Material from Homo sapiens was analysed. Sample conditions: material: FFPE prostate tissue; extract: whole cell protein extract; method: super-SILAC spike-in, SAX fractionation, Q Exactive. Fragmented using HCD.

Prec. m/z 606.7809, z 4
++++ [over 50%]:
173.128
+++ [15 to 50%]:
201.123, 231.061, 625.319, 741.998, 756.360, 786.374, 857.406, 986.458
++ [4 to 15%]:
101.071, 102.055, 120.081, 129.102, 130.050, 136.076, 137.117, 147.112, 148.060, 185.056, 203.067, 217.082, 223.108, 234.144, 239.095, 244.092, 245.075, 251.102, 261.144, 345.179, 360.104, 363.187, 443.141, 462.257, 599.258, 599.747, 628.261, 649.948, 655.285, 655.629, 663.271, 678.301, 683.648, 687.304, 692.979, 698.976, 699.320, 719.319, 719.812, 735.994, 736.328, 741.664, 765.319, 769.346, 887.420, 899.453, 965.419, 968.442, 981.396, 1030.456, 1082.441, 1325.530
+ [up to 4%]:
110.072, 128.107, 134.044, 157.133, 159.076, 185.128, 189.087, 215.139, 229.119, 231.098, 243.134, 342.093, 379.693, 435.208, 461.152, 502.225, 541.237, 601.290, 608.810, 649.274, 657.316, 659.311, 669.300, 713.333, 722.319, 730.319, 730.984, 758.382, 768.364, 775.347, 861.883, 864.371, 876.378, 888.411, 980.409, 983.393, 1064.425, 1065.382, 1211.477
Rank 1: TVETRDGQVINETSQ[Deamidated]HHDDLE [90%] / TVETRDGQVIN[Deamidated]ETSQHHDDLE [10%]
Mods: deamidation on Q15
Elemental formula: C98H154N30O42
Cleavages seen: 14 of 20
From protein: Vimentin (VIM, P08670)
Location: 446-466
Residues the ladder does not order: T1-V2, T4-D6, G7-Q8, S14-Q15, H17-D18
Annotated peaks for the first candidate: immonium Q = 101.071, immonium E = 102.055, immonium H = 110.072, y1-H2O = 130.050, y1 = 148.060, a2 = 173.128, b2 = 201.123, y2-H2O = 243.134, y2 = 261.144, b8-H2O++ = 435.208, internal ETRD = 502.225, y5 = 628.261, y11++ = 663.271, b18+++ = 683.648, y18+++ = 698.976, y12++ = 719.812, y19+++ = 741.998, y6 = 765.319, y13++ = 769.346, y15++ = 861.883, b8 = 887.420, y8 = 981.396, y9-H2O = 1064.425, y9 = 1082.441, y10 = 1211.477, y11 = 1325.530